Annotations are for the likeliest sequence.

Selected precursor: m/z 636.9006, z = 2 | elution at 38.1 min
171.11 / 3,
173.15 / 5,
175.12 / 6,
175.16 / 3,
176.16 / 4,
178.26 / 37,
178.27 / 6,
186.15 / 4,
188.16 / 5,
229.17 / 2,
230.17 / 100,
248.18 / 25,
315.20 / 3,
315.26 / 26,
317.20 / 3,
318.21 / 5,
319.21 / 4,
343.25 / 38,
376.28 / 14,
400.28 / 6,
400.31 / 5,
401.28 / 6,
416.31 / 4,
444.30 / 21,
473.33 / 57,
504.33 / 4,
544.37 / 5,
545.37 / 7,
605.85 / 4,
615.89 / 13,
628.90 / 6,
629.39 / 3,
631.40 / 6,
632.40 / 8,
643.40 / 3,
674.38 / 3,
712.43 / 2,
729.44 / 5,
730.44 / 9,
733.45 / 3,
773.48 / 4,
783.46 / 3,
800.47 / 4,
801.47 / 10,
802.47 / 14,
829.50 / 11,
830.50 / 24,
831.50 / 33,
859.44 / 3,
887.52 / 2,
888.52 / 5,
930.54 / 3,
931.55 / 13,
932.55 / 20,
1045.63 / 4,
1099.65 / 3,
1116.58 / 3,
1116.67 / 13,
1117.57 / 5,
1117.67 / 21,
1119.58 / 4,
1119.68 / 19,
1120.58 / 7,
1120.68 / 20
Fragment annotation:
y1 +K(+229.16): 376.28
y2 +P: 473.33
y3 +A: 544.37
y4 +S: 631.40
y6 +PT: 829.50
y7 +T: 930.54
b1 +(+229.16)-I: 343.25
b2 +T: 444.30
b5 +PTS: 729.44
b6 +A: 800.47
a1: 315.26
a2: 416.31
whole tag: 230.17
Call: (+229.16)-ITPTSAPK(+229.16)
Confidence: very high
Formula: C52[13C]8H103N11[15N]2O16; Matched intensity: 41%; Cleavages seen: 6 of 7; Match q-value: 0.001; Stretches of unproven order: P3-T4

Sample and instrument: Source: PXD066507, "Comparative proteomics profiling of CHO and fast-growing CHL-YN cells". Sample: Cricetulus griseus. Proteolysis was carried out with trypsin. Acquired on Orbitrap Fusion Lumos with HCD.